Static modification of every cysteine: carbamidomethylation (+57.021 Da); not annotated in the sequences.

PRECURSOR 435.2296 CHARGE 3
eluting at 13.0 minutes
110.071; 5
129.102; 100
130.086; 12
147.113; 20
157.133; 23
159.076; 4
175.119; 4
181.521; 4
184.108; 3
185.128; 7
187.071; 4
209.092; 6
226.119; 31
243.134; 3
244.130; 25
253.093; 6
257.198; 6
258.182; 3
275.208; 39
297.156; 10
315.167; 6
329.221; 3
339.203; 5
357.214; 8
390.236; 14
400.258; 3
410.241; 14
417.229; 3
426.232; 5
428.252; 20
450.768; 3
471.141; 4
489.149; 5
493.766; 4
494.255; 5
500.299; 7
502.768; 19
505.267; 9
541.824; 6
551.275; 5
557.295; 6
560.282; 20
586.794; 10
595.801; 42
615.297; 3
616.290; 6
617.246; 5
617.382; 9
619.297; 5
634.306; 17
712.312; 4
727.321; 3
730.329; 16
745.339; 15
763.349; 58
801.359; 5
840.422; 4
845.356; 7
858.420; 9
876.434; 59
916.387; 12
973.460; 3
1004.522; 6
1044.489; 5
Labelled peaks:
129.102 → y1-H2O
130.086 → y1-NH3
147.113 → y1
157.133 → a2
159.076 → int(AD-CO)
185.128 → b2
187.071 → int(AD)
243.134 → int(IE)
244.130 → y4-H2O^2+
257.198 → y2-H2O
258.182 → y2-NH3
275.208 → y2
315.167 → int(ADK)
357.214 → int(DKI)
390.236 → y3
400.258 → a4
410.241 → b4-H2O
428.252 → b4
489.149 → int(EEDD)
493.766 → y8-H2O^2+
494.255 → y8-NH3^2+
502.768 → y8^2+
505.267 → y4
551.275 → y9-H2O^2+
560.282 → y9^2+
586.794 → y10-H2O^2+
595.801 → y10^2+
616.290 → y5-H2O
634.306 → y5
745.339 → y6-H2O
763.349 → y6
858.420 → y7-H2O
876.434 → y7
1004.522 → y8
ID: LADKIEEDDKK
Estimated probability: 0.99
Molecular formula: C55H94N14O22
Intensity explained: 76%
Bonds covered: 10 of 10
Protein match: Chaperonin protein BiP (TGME49_311720, A0A125YJG5)
Position in protein: 589-599
Taxon: Toxoplasma gondii
Precursor neutral mass: 1302.667 Da
Order not shown by the fragments: none

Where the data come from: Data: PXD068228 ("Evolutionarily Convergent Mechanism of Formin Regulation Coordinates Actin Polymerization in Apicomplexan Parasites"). The sample was sourced from Toxoplasma gondii ME49. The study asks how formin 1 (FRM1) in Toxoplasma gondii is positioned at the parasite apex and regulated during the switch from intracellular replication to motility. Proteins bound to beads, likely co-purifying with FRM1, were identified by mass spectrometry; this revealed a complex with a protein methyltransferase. Experimental condition: strain: ME49; extract: in-gel tryptic digest. Digestion protease: trypsin. Instrument: Orbitrap Eclipse.